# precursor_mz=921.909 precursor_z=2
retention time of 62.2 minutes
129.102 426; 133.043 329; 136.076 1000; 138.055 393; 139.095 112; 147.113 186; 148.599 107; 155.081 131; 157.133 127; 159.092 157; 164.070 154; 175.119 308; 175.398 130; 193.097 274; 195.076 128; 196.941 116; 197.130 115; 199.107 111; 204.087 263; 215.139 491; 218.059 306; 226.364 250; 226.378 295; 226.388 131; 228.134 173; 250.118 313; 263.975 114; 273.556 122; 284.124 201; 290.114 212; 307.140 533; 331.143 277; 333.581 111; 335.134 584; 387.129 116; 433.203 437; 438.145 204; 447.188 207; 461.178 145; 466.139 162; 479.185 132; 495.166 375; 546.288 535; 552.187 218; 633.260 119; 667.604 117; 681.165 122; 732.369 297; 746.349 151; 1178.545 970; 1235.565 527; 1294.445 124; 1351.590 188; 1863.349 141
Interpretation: [Carbamidomethyl]-NYC[Carbamidomethyl]GLPGEYWLGNDK
Est. probability: 0.75
Measured neutral mass: 1841.803 Da
Peak annotations: 136.076 Y immonium; 1178.545 y10+; 335.134 b2+; 546.288 y5+; 307.140 a2+; 433.203 y4+; 129.102 y1-H2O+; 495.166 b3+; 133.043 C(cam) immonium; 732.369 y6+; 331.143 C[Carbamidomethyl]GL internal; 552.187 b4+; 447.188 PGEY internal; 284.124 PGE internal; 147.113 y1+; 159.092 W immonium; 746.349 PGEYWL internal

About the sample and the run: The sample derives from Homo sapiens. Pulverized tendon solubilized in urea/NaCl/ProteaseMAX with bead disruption, reduced, alkylated, trypsin digested overnight, C18 cleanup; C18 EASY-spray nanoLC on Ultimate 3000 with Q Exactive HF, data-dependent HCD; label-free quantification. Experimental condition: material: Achilles tendon biopsy; clinical group: acute Achilles tendon rupture; method: C18 nanoLC, Q Exactive HF, data-dependent HCD. The proteins had been digested by trypsin. Fragmentation mode: HCD.